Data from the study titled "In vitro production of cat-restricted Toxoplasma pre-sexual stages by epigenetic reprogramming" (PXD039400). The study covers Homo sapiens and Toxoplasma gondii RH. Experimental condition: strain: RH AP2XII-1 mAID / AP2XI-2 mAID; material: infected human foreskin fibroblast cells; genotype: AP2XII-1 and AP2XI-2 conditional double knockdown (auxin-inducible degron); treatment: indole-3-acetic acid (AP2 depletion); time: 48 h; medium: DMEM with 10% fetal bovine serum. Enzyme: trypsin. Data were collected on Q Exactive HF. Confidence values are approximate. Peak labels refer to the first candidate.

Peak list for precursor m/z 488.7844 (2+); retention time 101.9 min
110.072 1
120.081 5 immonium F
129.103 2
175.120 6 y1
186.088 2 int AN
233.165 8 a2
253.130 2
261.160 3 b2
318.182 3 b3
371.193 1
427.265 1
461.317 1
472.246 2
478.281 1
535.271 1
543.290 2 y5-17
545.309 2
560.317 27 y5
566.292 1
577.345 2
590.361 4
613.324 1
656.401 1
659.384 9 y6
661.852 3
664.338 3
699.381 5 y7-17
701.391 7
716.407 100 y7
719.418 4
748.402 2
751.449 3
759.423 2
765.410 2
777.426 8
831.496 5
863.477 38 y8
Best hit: LFGVANLSR, probability 0.99
Precursor mass error: +4.2 ppm | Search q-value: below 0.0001 | Protein: Putative integral membrane protein (BN1205_094970, B9PJV3) | Species: Toxoplasma gondii | Residues whose order the peaks leave open: A5-S8